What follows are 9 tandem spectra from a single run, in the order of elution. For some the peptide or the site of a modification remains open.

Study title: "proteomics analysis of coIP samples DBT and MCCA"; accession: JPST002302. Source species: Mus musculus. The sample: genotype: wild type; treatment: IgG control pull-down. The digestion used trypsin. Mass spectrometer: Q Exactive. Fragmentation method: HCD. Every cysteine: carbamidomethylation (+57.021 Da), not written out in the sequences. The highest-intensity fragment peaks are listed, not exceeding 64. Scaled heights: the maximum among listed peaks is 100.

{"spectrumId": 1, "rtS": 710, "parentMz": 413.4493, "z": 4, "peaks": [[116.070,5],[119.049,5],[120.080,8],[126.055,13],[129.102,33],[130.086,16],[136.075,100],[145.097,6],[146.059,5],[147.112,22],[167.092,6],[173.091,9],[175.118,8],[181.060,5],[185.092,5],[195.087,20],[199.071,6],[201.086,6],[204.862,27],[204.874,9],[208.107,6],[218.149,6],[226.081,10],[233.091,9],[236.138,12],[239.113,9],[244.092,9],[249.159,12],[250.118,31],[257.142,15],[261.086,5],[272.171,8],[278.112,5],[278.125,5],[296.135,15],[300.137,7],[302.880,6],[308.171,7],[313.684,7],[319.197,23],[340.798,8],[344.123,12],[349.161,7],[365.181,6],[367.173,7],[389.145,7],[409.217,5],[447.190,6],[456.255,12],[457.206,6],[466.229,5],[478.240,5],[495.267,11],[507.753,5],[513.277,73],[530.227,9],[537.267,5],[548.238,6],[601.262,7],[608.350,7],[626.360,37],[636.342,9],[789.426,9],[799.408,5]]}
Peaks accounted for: {"147.112": "y1", "218.149": "y2", "319.197": "y3", "456.255": "y4", "513.277": "y5", "257.142": "y5²⁺", "626.360": "y6", "313.684": "y6²⁺", "789.426": "y7", "447.190": "b3", "548.238": "b4", "129.102": "y1-H2O", "130.086": "y1-NH3", "495.267": "y5-H2O", "608.350": "y6-H2O", "507.753": "y9-H2O²⁺", "300.137": "b2-H2O", "530.227": "b4-H2O", "601.262": "b5-H2O", "145.097": "int. TA-CO", "167.092": "int. GH-CO", "173.091": "int. TA", "195.087": "int. GH", "201.086": "int. AE", "226.081": "int. EN-H2O", "239.113": "int. HT", "244.092": "int. EN", "250.118": "int. NY-CO", "278.112": "int. NY", "278.125": "int. GHT-H2O", "296.135": "int. GHT", "308.171": "int. LGH", "367.173": "int. GHTA", "409.217": "int. LGHT", "136.075": "imm Y"}
Peptide call: [Acetyl]-M[Oxidation]KETAENYLGHTAK
Estimated confidence: very likely
Competing matches: none close
Modified residues: acetylation on the N-terminus and oxidation on M1
Chemical formula: C70H111N19O25S
Source protein: Stress-70 protein, mitochondrial (Hspa9, P38647)
Precursor neutral mass: 1649.768 Da

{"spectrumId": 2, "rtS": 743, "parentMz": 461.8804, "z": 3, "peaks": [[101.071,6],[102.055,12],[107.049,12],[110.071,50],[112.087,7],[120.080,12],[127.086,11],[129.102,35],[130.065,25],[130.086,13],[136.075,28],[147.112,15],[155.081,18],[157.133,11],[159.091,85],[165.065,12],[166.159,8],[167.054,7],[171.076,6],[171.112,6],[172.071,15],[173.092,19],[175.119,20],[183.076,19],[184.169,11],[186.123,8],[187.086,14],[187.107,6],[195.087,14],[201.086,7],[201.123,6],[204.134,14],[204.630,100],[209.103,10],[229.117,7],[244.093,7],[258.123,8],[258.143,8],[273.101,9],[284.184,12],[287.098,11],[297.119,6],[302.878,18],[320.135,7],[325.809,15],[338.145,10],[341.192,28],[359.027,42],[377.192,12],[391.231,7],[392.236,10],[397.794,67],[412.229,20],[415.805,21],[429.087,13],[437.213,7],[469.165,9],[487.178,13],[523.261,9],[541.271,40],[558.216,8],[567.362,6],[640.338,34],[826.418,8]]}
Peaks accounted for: {"147.112": "y1", "204.134": "y2", "341.192": "y3", "412.229": "y4", "541.271": "y5", "640.338": "y6", "826.418": "y7", "201.086": "b2", "487.178": "b5", "558.216": "b6", "129.102": "y1-H2O", "130.086": "y1-NH3", "186.123": "y2-H2O", "187.107": "y2-NH3", "523.261": "y5-H2O", "183.076": "b2-H2O", "297.119": "b3-H2O", "469.165": "b5-H2O", "173.092": "a2", "244.093": "int. GDA", "287.098": "int. NGD", "320.135": "int. EAH-H2O", "338.145": "int. EAH", "437.213": "int. VEAH", "102.055": "imm E", "110.071": "imm H", "159.091": "imm W"}
Peptide call: [Acetyl]-ASNGDAWVEAHGK
Estimated confidence: very likely
Competing matches: none close
Modified residues: acetylation on the N-terminus
Chemical formula: C59H86N18O21
Source protein: Stress-70 protein, mitochondrial (Hspa9, P38647)
Precursor neutral mass: 1382.619 Da

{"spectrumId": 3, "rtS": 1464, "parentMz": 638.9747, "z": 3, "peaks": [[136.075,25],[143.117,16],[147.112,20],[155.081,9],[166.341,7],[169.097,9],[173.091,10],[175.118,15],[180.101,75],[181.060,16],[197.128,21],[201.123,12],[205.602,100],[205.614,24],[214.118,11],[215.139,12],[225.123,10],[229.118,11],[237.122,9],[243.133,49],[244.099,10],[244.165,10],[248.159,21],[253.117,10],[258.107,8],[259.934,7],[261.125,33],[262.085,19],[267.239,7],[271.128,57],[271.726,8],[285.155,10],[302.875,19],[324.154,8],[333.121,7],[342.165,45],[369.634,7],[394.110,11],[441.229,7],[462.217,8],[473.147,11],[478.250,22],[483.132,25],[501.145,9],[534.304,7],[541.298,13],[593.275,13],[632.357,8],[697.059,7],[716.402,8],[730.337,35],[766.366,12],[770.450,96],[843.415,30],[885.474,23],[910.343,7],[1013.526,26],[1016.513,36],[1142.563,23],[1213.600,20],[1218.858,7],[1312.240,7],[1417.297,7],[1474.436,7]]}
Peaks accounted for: {"147.112": "y1", "248.159": "y2", "478.250": "y4", "593.275": "y5", "730.337": "y6", "843.415": "y7", "1013.526": "y9", "1142.563": "y10", "1213.600": "y11", "271.128": "b2", "342.165": "b3", "441.229": "b4", "180.101": "y3-H2O²⁺", "253.117": "b2-H2O", "324.154": "b3-H2O", "243.133": "a2", "258.107": "int. AEG", "285.155": "int. AVN", "333.121": "int. NM[Oxidation]A"}
Peptide call: [Acetyl]-VEAVNM[Oxidation]AEGIIHDTETK
Estimated confidence: very likely
Competing matches: none close
Modified residues: acetylation on the N-terminus and oxidation on M6
Chemical formula: C80H131N21O31S
Source protein: Stress-70 protein, mitochondrial (Hspa9, P38647)
Precursor neutral mass: 1913.902 Da

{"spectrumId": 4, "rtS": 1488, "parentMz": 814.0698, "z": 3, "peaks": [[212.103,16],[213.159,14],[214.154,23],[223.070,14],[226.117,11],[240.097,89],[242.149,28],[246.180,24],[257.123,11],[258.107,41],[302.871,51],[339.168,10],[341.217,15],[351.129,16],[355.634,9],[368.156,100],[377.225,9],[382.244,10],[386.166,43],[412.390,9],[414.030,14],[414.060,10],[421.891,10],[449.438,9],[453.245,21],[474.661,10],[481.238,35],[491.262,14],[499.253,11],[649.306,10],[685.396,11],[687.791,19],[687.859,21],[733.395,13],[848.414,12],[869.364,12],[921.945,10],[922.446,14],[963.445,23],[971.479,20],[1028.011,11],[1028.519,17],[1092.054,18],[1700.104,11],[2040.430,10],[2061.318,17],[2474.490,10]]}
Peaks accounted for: {"246.180": "y2", "377.225": "y3", "491.262": "y4", "733.395": "y6", "848.414": "y7", "921.945": "y17²⁺", "971.479": "y18²⁺", "1028.011": "y19²⁺", "1092.054": "y20²⁺", "258.107": "b2", "386.166": "b3", "499.253": "b4", "240.097": "b2-H2O", "368.156": "b3-H2O", "481.238": "b4-H2O", "213.159": "int. IV", "214.154": "int. QI-CO", "242.149": "int. QI", "257.123": "int. QQ", "341.217": "int. QIV", "922.446": "y17²⁺ 13C", "1028.519": "y19²⁺ 13C"}
Peptide call: EQQIVIQSSGGLSKDDIENMVK plus a sodium ion in place of a proton (+21.982 Da), site not determined
Estimated confidence: toss-up
Competing matches: none close
Precursor neutral mass: 2439.188 Da

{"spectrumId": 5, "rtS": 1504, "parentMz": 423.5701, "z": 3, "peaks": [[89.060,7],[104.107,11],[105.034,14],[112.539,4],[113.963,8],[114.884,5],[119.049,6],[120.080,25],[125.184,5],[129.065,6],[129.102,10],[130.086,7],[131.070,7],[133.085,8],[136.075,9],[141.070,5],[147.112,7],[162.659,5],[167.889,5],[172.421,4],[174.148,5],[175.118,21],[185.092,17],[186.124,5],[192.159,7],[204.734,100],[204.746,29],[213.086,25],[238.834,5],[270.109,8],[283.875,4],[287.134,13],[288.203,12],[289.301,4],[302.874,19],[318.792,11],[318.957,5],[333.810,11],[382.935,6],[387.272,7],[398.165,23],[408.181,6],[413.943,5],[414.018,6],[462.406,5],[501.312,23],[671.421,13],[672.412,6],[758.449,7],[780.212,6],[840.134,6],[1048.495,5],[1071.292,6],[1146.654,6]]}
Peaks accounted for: {"175.118": "y1", "288.203": "y2", "387.272": "y3", "501.312": "y4", "671.421": "y6", "758.449": "y7", "213.086": "b2", "270.109": "b3", "398.165": "b4", "185.092": "a2"}
Peptide call: [Delta:H(2)C(2)]-DAGQISGLNVLR
Estimated confidence: very likely
Competing matches: none close
Modified residues: an acetaldehyde adduct on the N-terminus
Source protein: Stress-70 protein, mitochondrial (Hspa9, P38647)
Precursor neutral mass: 1267.688 Da

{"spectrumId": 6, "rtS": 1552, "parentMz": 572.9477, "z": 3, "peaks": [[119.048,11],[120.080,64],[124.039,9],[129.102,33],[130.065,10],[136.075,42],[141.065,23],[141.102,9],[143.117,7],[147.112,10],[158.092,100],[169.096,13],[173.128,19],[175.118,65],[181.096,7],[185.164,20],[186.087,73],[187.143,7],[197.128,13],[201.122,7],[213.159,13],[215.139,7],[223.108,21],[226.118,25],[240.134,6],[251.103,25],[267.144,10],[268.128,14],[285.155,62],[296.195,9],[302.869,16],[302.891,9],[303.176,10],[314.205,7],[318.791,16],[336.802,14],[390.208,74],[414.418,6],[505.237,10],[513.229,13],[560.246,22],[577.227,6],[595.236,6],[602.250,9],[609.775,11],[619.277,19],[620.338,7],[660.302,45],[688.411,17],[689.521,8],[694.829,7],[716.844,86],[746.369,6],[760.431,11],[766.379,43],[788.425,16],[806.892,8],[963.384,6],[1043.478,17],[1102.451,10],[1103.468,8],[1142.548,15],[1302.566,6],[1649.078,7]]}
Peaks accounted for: none made
Peptide call: unknown
Precursor neutral mass: 1715.821 Da

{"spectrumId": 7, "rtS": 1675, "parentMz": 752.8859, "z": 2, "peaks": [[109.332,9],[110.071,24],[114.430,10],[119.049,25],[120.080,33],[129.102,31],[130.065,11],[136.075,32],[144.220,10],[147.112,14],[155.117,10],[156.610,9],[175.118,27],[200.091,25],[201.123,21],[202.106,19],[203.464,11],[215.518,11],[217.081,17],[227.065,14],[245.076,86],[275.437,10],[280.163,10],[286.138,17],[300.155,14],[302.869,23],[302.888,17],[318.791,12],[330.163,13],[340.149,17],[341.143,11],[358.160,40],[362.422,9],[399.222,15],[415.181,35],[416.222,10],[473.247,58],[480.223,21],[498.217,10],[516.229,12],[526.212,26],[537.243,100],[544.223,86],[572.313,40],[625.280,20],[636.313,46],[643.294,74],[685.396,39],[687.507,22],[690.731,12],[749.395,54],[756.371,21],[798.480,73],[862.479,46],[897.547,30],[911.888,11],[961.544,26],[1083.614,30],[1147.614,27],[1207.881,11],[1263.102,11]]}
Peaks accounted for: {"175.118": "y1", "480.223": "y4", "537.243": "y5", "636.313": "y6", "749.395": "y7", "862.479": "y8", "961.544": "y9", "1147.614": "y11", "245.076": "b2", "358.160": "b3", "415.181": "b4", "544.223": "b5", "643.294": "b6", "756.371": "b7", "416.222": "y4-CH4SO", "473.247": "y5-CH4SO", "572.313": "y6-CH4SO", "685.396": "y7-CH4SO", "798.480": "y8-CH4SO", "897.547": "y9-CH4SO", "1083.614": "y11-CH4SO", "227.065": "b2-H2O", "340.149": "b3-H2O", "526.212": "b5-H2O", "625.280": "b6-H2O", "217.081": "a2", "330.163": "a3", "516.229": "a5", "286.138": "int. DIG", "300.155": "int. IGE", "399.222": "int. IGEV"}
Peptide call: [Acetyl]-SDIGEVILVGGM[Oxidation]TR
Estimated confidence: very likely
Competing matches: none close
Modified residues: acetylation on the N-terminus and oxidation on M12
Chemical formula: C63H109N17O23S
Source protein: Stress-70 protein, mitochondrial (Hspa9, P38647)
Precursor neutral mass: 1503.757 Da

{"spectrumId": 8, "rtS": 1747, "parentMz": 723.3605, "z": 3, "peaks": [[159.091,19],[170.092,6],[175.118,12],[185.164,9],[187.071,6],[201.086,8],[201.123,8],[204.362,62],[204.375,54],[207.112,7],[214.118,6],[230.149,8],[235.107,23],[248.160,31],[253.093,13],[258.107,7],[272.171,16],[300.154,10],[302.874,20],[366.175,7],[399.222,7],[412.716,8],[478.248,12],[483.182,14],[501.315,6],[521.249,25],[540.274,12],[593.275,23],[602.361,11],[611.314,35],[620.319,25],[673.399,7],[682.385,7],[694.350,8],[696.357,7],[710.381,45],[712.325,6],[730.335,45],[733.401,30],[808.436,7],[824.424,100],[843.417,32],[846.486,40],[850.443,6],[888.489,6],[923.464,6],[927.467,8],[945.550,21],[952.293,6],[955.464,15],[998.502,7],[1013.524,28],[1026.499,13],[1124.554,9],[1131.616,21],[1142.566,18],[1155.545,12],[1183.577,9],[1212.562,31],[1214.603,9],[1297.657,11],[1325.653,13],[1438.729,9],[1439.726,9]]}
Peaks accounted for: none made
Peptide call: unidentified
Precursor neutral mass: 2167.060 Da

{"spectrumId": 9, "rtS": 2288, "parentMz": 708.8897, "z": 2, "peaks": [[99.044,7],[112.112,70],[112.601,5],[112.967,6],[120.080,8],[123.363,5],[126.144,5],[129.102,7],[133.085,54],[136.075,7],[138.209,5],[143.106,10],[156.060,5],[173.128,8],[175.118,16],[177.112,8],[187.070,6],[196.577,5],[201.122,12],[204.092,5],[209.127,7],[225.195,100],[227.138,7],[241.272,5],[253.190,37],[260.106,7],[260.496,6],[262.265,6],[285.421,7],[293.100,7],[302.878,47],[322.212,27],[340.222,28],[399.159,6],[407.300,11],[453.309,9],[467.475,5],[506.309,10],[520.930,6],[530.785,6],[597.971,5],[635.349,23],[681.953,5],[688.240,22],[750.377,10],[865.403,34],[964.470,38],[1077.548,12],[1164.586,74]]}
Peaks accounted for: {"175.118": "y1", "506.309": "y4", "635.349": "y5", "750.377": "y6", "865.403": "y7", "964.470": "y8", "1077.548": "y9", "1164.586": "y10", "253.190": "b2", "340.222": "b3", "453.309": "b4", "322.212": "b3-H2O", "112.112": "a1", "225.195": "a2", "173.128": "int. LS-CO", "201.122": "int. LS", "120.080": "imm F"}
Peptide call: [Delta:H(2)C(2)]-LLSLVDDEAFIR
Estimated confidence: likely
Competing matches: none close
Precursor neutral mass: 1415.765 Da